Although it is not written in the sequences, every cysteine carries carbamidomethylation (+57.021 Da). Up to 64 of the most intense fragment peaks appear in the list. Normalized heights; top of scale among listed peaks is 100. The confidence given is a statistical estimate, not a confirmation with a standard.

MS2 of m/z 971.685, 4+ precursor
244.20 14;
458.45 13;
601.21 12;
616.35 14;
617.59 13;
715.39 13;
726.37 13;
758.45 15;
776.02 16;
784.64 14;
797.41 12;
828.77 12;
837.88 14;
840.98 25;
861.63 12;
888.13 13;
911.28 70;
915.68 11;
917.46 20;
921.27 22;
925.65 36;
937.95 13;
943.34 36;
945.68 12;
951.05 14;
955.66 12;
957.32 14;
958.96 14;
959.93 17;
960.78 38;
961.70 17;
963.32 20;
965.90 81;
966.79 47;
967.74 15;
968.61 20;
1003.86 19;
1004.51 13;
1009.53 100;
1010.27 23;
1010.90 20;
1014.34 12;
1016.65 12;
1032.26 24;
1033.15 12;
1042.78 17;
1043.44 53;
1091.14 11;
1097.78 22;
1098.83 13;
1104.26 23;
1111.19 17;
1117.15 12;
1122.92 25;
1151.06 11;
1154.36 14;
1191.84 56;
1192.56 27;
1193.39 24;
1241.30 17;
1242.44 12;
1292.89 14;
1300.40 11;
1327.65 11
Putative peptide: VSGPCQETPDGSSTVGMMTCFDREHTVWDTLLNR
Certainty: 90%
Other candidates: n/a
Modified residues: only the fixed ones | Chemical formula: C161H251N47O57S4 | Theoretical neutral mass: 3882.7070 Da | Matched intensity: 27% | Bonds covered: 12 of 33 | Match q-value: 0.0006 | Order not fixed by the main ion series: V1-G3, P4-E7, P9-S13, T19-T26, W28-D29, T30-R34
Ions assigned:
244.20 14 [b3];
458.45 13 [?];
601.21 12 [?];
616.35 14 [y5];
617.59 13 [?];
715.39 13 [?];
726.37 13 [?];
758.45 15 [b7];
776.02 16 [y18 3+];
784.64 14 [?];
797.41 12 [?];
828.77 12 [?];
837.88 14 [?];
840.98 25 [?];
861.63 12 [y21 3+];
888.13 13 [?];
911.28 70 [b18 2+];
915.68 11 [?];
917.46 20 [y7];
921.27 22 [?];
925.65 36 [?];
937.95 13 [?];
943.34 36 [?];
945.68 12 [?];
951.05 14 [?];
955.66 12 [?];
957.32 14 [?];
958.96 14 [?];
959.93 17 [?];
960.78 38 [?];
961.70 17 [?];
963.32 20 [?];
965.90 81 [?];
966.79 47 [?];
967.74 15 [?];
968.61 20 [?];
1003.86 19 [?];
1004.51 13 [?];
1009.53 100 [y26 3+];
1010.27 23 [?];
1010.90 20 [?];
1014.34 12 [?];
1016.65 12 [y8];
1032.26 24 [?];
1033.15 12 [?];
1042.78 17 [?];
1043.44 53 [?];
1091.14 11 [?];
1097.78 22 [y17 2+];
1098.83 13 [?];
1104.26 23 [?];
1111.19 17 [?];
1117.15 12 [?];
1122.92 25 [?];
1151.06 11 [?];
1154.36 14 [?];
1191.84 56 [y19 2+];
1192.56 27 [?];
1193.39 24 [?];
1241.30 17 [y20 2+];
1242.44 12 [?];
1292.89 14 [?];
1300.40 11 [?];
1327.65 11 [?]

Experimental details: The sample originates from Methylorubrum extorquens PA1. Conditions of this sample: strain: PA1; material: bacterial cells; setting: in planta (Arabidopsis thaliana phyllosphere). Protease for the digest: trypsin. The instrument in this experiment was Orbitrap Fusion; ions were fragmented by HCD. Fragment tolerance: 0.5 m/z.